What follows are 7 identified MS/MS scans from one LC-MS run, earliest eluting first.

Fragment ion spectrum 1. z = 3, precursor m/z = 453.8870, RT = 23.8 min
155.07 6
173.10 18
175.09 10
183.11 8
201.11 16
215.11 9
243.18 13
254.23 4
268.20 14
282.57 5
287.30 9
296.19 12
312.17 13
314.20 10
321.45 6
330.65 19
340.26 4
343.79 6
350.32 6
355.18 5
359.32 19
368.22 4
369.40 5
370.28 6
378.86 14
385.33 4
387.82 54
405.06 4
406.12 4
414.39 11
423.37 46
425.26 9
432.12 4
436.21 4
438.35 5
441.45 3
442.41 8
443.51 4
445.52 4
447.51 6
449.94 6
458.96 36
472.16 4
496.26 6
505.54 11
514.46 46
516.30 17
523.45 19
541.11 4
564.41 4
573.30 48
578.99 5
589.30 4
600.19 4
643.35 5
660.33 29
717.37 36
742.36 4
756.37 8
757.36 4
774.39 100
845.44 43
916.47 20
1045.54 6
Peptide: EAIEAAGGSGGFHR picked at isotope +1 (99%)
Matched peaks: 173.10 a2, 175.09 y1, 183.11 b2-H2O, 201.11 b2, 287.30 y5^2, 296.19 b3-H2O, 312.17 y2, 314.20 b3, 330.65 y6^2, 359.32 y7^2, 378.86 y8-H2O^2, 387.82 y8^2, 414.39 y9-H2O^2, 423.37 y9^2, 425.26 b4-H2O, 458.96 y10^2, 496.26 b5-H2O, 514.46 y11-H2O^2 or b5, 516.30 y4, 523.45 y11^2, 573.30 y5, 643.35 y6-NH3, 660.33 y6, 717.37 y7, 756.37 y8-H2O, 774.39 y8, 845.44 y9, 916.47 y10, 1045.54 y11

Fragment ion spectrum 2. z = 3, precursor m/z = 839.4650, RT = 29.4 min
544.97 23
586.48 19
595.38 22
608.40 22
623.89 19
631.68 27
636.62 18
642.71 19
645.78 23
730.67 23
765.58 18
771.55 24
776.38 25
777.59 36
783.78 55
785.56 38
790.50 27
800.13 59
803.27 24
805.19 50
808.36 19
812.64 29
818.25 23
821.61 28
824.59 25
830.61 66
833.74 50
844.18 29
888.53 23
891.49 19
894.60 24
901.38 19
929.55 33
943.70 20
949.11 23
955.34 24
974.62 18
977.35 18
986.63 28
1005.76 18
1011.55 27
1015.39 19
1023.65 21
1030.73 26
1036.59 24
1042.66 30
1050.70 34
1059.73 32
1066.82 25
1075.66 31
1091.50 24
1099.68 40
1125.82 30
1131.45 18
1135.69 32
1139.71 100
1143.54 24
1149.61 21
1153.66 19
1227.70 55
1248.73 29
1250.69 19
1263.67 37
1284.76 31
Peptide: HVQENPAPYVIKPLGEVQNVKR picked at isotope +1 (99%)
Matched peaks: 608.40 b5, 776.38 b7, 929.55 y8, 1011.55 y18^2, 1036.59 b9, 1042.66 y9, 1135.69 b10, 1139.71 y10, 1248.73 b11

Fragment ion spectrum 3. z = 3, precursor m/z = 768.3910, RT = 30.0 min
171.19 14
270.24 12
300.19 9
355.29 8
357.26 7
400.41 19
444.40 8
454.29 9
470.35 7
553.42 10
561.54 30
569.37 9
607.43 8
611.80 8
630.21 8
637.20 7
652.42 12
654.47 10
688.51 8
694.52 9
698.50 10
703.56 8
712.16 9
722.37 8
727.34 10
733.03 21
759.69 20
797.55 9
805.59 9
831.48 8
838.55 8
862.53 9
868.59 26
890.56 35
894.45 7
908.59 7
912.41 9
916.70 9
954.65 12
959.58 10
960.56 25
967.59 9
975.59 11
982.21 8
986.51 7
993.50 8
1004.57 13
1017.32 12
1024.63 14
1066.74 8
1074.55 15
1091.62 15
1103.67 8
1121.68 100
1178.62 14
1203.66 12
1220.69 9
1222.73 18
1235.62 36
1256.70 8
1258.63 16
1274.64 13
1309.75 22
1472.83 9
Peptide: AVVAEGSTDYSTPGVTDVVVAHK picked at isotope +1 (99%)
Matched peaks: 171.19 b2, 270.24 b3, 355.29 y3, 454.29 y4, 470.35 b5, 553.42 y5, 561.54 y11^2, 611.80 y12^2 or y18^3, 652.42 y6, 868.59 y8, 967.59 y9, 993.50 b10, 1017.32 y20^2, 1024.63 y10, 1066.74 y21^2, 1103.67 y11-H2O, 1121.68 y11, 1222.73 y12, 1309.75 y13, 1472.83 y14

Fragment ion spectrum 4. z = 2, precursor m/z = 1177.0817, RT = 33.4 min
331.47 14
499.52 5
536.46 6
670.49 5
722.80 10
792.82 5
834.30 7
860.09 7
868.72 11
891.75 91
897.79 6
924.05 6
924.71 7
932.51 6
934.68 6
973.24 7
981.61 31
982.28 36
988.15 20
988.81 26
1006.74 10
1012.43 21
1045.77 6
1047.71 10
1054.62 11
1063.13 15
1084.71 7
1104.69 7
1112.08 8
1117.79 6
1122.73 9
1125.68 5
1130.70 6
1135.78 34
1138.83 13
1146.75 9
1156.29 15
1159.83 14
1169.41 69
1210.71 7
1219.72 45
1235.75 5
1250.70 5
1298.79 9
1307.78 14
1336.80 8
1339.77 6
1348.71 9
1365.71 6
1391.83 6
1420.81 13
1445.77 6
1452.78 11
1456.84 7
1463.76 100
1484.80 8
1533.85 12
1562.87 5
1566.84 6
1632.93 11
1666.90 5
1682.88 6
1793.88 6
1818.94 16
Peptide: IDLNDDTLLERWPTHSDPSK picked at isotope +1 (90%)
Matched peaks: 331.47 y3, 670.49 y6, 834.30 y14^2, 868.72 y8, 891.75 y15^2, 1054.62 y9, 1125.68 b10-NH3, 1210.71 y10, 1298.79 b11, 1339.77 y11, 1452.78 y12, 1456.84 a12, 1484.80 b12, 1666.90 y14, 1682.88 b14

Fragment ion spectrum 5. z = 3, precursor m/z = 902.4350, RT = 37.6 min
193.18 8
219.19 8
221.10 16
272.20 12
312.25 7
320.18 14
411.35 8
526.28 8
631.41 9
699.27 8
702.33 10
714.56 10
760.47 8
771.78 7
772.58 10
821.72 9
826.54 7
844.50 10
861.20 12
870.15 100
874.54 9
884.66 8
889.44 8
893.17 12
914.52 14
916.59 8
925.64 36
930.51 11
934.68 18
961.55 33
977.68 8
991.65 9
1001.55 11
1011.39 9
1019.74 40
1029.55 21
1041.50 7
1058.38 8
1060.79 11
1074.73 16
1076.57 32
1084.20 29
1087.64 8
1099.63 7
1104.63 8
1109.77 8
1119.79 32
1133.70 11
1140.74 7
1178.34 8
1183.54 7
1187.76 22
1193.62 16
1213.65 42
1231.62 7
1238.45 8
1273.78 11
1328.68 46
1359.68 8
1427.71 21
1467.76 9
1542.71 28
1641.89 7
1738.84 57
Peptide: GYVFAEGLEPVDVDHDSNEFLVPR picked at isotope +1 (99%)
Matched peaks: 193.18 a2, 221.10 b2, 272.20 y2, 320.18 b3, 631.41 y5, 714.56 y12^2, 760.47 y6, 771.78 y13^2, 821.72 y14^2, 870.15 y15^2, 874.54 y7, 925.64 y16-H2O^2, 934.68 y16^2, 961.55 y8, 1019.74 y18^2, 1076.57 y9, 1084.20 y19^2, 1119.79 y20^2, 1213.65 y10, 1328.68 y11, 1427.71 y12, 1542.71 y13, 1641.89 y14, 1738.84 y15

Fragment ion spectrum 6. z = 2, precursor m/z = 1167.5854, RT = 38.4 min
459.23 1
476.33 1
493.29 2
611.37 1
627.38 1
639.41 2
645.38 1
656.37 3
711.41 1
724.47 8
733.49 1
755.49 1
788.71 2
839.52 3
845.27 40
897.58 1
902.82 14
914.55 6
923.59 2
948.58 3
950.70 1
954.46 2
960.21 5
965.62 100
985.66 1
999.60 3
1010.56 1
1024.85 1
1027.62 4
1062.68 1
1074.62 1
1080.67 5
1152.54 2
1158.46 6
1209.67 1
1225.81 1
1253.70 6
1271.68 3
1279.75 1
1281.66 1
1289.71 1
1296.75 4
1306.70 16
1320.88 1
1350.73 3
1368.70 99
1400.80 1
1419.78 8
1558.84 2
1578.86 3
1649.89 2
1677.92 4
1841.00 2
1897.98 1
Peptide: SVVEDDLRLPEDPLVYGFGGR picked at isotope +1 (90%)
Matched peaks: 493.29 y5, 645.38 b6, 656.37 y6, 724.47 b13-H2O^2, 755.49 y7, 788.71 y14^2, 839.52 b15^2, 845.27 y15^2, 902.82 y16^2, 914.55 b8, 948.58 y9-NH3, 960.21 y17^2, 965.62 y9, 999.60 a9, 1010.56 b9-NH3, 1027.62 b9, 1080.67 y10, 1253.70 b11, 1306.70 y12, 1350.73 b12-H2O, 1368.70 b12, 1419.78 y13, 1578.86 b14, 1649.89 a15, 1677.92 b15, 1841.00 b16, 1897.98 b17

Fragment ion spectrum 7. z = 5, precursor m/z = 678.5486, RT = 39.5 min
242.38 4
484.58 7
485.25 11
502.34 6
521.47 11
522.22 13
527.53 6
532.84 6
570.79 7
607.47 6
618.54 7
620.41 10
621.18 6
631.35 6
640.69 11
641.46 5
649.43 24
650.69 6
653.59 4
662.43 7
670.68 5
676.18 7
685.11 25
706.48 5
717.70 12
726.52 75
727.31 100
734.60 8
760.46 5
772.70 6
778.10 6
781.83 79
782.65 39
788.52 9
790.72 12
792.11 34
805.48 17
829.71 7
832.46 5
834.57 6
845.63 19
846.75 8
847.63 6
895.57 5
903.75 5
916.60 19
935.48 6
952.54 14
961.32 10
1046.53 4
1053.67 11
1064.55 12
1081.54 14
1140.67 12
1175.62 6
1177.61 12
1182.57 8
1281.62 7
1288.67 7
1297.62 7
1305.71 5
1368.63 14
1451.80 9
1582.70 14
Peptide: WDFKEVFETDAVDLIQPDVSHAGGITELKK picked at isotope +1 (98%)
Matched peaks: 570.79 y11^2, 618.54 y5, 620.41 y12^2, 649.43 b10^2, 685.11 b11^2, 706.48 b5, 726.52 y14^2, 734.60 b12^2, 788.52 y7, 790.72 y15^2, 792.11 b13^2, 805.48 b6, 845.63 y8, 846.75 y8 isotope, 903.75 y17^2, 916.60 y9, 935.48 b7-NH3, 952.54 b7, 961.32 y18^2, 1053.67 y10, 1064.55 b8-NH3, 1081.54 b8, 1140.67 y11, 1182.57 b9, 1297.62 b10, 1368.63 b11, 1451.80 y14, 1582.70 b13

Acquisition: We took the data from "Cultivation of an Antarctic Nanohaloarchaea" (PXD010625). Recorded for this sample: run type: fraction series; organism: Candidatus Nanohaloarchaeum antarcticus with Halorubrum lacusprofundi (enrichment co-culture); material: cells (whole cell protein extract); extract: SDS-PAGE gel slice, in-gel trypsin digest; fraction: gel slice below 52 kDa. Digestion of the proteins employed trypsin. The data come from Orbitrap Fusion Lumos. Fragment m/z values are accurate only to about 0.5.